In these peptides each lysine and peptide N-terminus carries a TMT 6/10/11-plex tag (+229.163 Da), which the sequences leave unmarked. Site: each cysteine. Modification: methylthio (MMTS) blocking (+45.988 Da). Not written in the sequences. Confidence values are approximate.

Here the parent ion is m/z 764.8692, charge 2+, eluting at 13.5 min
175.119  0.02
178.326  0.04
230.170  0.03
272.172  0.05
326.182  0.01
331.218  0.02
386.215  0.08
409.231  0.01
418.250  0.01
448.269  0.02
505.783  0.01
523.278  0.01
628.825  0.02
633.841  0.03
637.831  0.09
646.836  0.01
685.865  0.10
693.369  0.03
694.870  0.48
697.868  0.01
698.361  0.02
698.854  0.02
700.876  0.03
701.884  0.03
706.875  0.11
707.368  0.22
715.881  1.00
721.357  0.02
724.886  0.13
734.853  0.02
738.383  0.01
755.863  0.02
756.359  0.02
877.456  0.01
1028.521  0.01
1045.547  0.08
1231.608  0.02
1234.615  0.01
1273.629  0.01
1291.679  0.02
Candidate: TSSSERVS[Phospho]PGGR
Probability correct: 99%
Mods: phosphorylation on S8; Explained intensity: 47%; Cleavages seen: 6 of 11; Taxon: Mus musculus; Observed mass: 1527.724 Da; Residues the ladder does not order: S3-E5, V7-S8, P9-G11
Assigned peaks: 715.88 [prec-H3PO4++], 386.22 [y4], 1045.55 [b8-H3PO4], 230.17 [cleaved tag], 721.36 [b5], 331.22 [b1], 175.12 [y1], 756.36 [prec-NH3++], 755.86 [prec-H2O++], 628.83 [b11-H3PO4++], 877.46 [b6], 523.28 [b8-H3PO4++], 418.25 [b2]

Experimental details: In terms of species, the sample is from Mus musculus. Digest: trypsin. Instrument used: Orbitrap Fusion Lumos.